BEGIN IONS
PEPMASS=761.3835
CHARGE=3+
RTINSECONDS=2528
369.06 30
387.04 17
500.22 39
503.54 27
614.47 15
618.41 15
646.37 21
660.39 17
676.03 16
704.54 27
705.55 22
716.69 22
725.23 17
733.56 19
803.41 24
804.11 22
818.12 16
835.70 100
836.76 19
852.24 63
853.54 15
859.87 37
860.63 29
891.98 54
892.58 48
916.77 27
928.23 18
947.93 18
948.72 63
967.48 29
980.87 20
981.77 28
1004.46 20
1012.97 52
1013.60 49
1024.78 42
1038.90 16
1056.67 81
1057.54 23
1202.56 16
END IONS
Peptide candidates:
- [+57.0215]-ISELLGM[+15.9949]DKAALDFSDAREK: 90%
Calculated mass: 2281.1260 Da
Mass error: +1.2 ppm
Explained intensity: 50%
Cleavages seen: 11 of 19
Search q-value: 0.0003
From protein: Ryanodine receptor 2 (Ryr2, E9Q401)
Organism: Mus musculus
Ion assignments: 835.70 (y15^2), 1056.67 (y19^2), 852.24 (y7), 948.72 (y17^2), 891.98 (y16^2), 1012.97 (y18^2), 500.22 (b4), 369.06 (b3-18), 967.48 (y8), 503.54 (y4), 733.56 (y13^2), 387.04 (b3), 1202.56 (b11), 676.03 (y12^2 or y18^3), 618.41 (y5)

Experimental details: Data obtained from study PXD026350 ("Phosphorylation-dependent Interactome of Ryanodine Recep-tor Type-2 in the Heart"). Organism of origin: Mus musculus. Conditions of this sample: material: heart ventricle lysate. Proteolysis: trypsin. The fragmentation method was CID, and the measurements were made on LTQ Orbitrap Discovery. Fragment masses are of low resolution, good to about 0.5 m/z.